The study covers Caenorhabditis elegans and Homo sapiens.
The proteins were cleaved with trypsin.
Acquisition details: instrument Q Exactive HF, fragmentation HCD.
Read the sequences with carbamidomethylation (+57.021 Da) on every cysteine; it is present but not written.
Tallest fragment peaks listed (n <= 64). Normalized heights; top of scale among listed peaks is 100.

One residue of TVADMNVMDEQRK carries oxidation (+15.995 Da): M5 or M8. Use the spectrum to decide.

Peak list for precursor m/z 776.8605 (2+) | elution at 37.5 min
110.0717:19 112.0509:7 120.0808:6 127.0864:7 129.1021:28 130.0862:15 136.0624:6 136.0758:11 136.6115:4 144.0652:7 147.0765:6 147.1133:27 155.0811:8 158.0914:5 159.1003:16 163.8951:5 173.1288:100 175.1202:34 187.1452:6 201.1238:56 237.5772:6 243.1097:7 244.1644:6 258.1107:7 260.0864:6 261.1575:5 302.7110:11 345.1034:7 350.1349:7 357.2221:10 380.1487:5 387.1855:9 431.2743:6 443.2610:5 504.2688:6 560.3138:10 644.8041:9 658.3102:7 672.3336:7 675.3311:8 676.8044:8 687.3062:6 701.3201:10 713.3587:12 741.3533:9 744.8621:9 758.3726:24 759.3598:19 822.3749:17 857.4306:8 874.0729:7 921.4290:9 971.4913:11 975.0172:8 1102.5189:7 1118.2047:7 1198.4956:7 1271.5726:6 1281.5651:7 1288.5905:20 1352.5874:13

The signal assigned to y6 at 822.3749 and y7 at 921.4290 is compatible with M8 and not with M5. The modified site is M8, giving TVADMNVM(+15.99)DEQRK.

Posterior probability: 98%
Identified fragments: 147.1133 y1 +K, 431.2743 y3 +QR, 560.3138 y4 +E, 675.3311 y5 +D, 822.3749 y6 +M(+15.99), 921.4290 y7 +V, 1281.5651 y10 +DMN, 1352.5874 y11 +A, 676.8044 y11 2+, 201.1238 b2 +TV, 387.1855 b4 +AD, 129.1021 y1-H2O, 130.0862 y1-NH3, 658.3102 y5-NH3, 758.3726 y6-CH4SO, 971.4913 y8-CH4SO, 1288.5905 y11-CH4SO, 644.8041 y11-CH4SO 2+, 173.1288 a2, 244.1644 a3, 744.8621 parent-CH4SO 2+